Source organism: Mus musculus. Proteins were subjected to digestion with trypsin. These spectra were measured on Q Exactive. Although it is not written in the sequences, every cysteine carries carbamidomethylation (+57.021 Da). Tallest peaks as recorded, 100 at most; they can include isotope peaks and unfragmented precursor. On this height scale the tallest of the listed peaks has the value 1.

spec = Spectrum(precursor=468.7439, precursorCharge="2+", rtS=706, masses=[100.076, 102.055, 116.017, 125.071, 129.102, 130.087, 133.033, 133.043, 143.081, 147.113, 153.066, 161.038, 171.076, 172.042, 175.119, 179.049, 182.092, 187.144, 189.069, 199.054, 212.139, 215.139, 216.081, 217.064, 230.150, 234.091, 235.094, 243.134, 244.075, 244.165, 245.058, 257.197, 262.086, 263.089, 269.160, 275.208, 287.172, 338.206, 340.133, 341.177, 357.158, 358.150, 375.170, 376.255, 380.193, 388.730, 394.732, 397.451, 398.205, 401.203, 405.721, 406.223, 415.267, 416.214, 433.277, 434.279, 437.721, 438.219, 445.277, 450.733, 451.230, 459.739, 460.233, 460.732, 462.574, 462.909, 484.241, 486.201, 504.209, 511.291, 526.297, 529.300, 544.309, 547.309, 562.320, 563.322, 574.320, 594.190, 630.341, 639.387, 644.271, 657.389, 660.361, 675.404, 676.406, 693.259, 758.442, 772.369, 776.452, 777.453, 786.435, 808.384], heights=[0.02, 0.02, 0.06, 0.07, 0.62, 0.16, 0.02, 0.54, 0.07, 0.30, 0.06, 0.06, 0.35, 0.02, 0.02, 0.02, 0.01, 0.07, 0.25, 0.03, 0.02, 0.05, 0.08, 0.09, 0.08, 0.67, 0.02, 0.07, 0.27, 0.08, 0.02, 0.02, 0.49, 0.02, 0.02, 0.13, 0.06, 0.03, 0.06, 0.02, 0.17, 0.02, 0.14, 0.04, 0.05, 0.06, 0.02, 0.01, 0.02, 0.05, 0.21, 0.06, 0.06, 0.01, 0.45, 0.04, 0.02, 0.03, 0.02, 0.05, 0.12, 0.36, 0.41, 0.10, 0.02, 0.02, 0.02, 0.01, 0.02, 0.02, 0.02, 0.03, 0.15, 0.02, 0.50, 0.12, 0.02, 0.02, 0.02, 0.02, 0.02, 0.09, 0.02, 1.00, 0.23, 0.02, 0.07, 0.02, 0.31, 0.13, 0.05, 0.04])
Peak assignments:
- y1, 147.113
- y2, 275.208
- y3, 376.255
- y4, 433.277
- y5, 562.320
- y6, 675.404
- y6²⁺, 338.206
- y7, 776.452
- y7²⁺, 388.730
- b2, 262.086
- b3, 375.170
- b4, 504.209
- y1-H2O, 129.102
- y1-NH3, 130.087
- y2-H2O, 257.197
- y4-H2O, 415.267
- y5-H2O, 544.309
- y6-H2O, 657.389
- y7-H2O, 758.442
- b2-H2O, 244.075
- b3-H2O, 357.158
- b4-H2O, 486.201
- b6-H2O, 644.271
- b7-H2O, 772.369
- a1, 133.043
- a2, 234.091
- precursor-H2O²⁺, 459.739
- precursor-NH3²⁺, 460.233
- internal TL-CO, 187.144
- internal TK-H2O, 212.139
- internal TL, 215.139
- internal TK, 230.150
- internal LE, 243.134
- internal GTK-H2O, 269.160
- internal GTK, 287.172
- internal TLEG, 401.203
- internal EGTK, 416.214
- imm(E), 102.055
- a2 isotope, 235.094
- b2 isotope, 263.089
- y4 isotope, 434.279
- precursor-NH3²⁺ isotope, 460.732
- y5 isotope, 563.322
- y6 isotope, 676.406
- y7 isotope, 777.453
Interpretation: CTLEGTKK 99%
Modifications: only the fixed ones | Elemental formula: C38H69N11O14S | Precursor mass error: -1.5 ppm | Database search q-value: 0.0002 | Source protein: SPARC (Sparc, P07214) | Neutral mass: 935.473 Da | Residues the ladder does not order: none